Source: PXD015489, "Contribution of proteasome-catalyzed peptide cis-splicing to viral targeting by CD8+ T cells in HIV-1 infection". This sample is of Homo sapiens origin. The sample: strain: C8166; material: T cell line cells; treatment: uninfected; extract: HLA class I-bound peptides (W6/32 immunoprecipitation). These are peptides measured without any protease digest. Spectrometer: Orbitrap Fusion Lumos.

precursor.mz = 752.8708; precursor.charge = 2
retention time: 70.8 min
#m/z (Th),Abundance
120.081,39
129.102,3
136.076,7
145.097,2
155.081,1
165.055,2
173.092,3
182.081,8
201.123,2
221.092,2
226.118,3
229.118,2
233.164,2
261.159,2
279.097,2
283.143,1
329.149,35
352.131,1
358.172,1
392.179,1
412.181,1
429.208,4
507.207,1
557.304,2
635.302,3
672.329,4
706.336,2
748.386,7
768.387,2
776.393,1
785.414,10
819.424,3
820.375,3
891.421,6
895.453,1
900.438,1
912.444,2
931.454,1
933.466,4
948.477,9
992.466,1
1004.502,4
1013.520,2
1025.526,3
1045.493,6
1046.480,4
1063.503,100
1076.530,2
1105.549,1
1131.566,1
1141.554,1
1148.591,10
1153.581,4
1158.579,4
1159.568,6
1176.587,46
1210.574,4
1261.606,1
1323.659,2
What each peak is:
y1 +Y	182.081
y2 +F	329.149
y8	1076.530
y10 +NA	1261.606
b2 +AT	173.092
b4 +AN	358.172
b5 +A	429.208
b6 +K	557.304
b7 +D	672.329
b8 +L	785.414
b9 +Y	948.477
b10 +D	1063.503
b11 +I	1176.587
b12 +F	1323.659
b2-H2O	155.081
b3-H2O	226.118
b5-NH3	412.181
b8-NH3	768.387
b9-NH3	931.454
b10-H2O	1045.493
b10-NH3	1046.480
b11-H2O	1158.579
b11-NH3	1159.568
a2	145.097
a11	1148.591
DL-CO internal	201.123
DL internal	229.118
IF-CO internal	233.164
IF internal	261.159
YD internal	279.097
DLY internal	392.179
DLYD internal	507.207
imm F	120.081
imm Y	136.076
Top hit: ATANAKDLYDIFY
Certainty: 99%
Runners-up: none found
PTMs: none; Precursor error: +1.7 ppm; Cleavages seen: 11 of 12; Organism: Homo sapiens; Measured neutral mass: 1503.727 Da; Stretches of unproven order: A1-T2